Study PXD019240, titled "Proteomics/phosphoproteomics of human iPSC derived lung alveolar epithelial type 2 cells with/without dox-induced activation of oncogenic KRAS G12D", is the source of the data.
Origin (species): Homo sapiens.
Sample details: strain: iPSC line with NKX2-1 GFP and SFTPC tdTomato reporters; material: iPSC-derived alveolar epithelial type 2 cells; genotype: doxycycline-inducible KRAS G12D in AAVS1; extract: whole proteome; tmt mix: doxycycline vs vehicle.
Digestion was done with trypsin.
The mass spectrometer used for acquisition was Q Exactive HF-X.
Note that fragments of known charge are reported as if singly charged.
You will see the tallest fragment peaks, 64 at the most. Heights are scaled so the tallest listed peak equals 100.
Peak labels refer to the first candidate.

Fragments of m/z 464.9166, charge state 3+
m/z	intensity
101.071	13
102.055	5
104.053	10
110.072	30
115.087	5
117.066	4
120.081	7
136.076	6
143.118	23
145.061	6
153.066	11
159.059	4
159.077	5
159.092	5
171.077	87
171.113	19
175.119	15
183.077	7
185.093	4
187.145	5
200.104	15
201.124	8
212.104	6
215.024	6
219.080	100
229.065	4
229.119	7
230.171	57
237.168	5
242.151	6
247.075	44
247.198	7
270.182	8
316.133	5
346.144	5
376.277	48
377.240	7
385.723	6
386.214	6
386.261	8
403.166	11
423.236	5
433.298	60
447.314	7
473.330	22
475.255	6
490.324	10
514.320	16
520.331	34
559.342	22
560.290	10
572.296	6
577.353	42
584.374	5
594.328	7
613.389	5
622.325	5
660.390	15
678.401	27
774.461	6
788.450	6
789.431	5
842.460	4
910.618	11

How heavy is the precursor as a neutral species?
The value is 1391.728 Da, the product of (m/z − 1.00728) and 3.

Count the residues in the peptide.
The peptide is 12 residues long.

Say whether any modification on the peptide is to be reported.
Yes, the peptide carries a TMT 6/10/11-plex tag on K12.

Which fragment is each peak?
ion	m/z
y1	376.277
y2	433.298
y3	520.331
y4	577.353
y5	678.401
b2	247.075
b3	346.144
b4	403.166
y4-H2O	559.342
y5-H2O	660.390
y6-H2O	788.450
y6-NH3	789.431
b2-H2O	229.065
a2	219.080
GS-CO internal	117.066
GI-CO internal	143.118
GS internal	145.061
TG internal	159.077
GI internal	171.113
AQ internal	200.104
GIA internal	242.151
VGI internal	270.182
immonium Q	101.071
immonium M	104.053
cleaved tag	230.171

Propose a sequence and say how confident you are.
DMVGIAQTGSGK(tmt) (prob. 99%)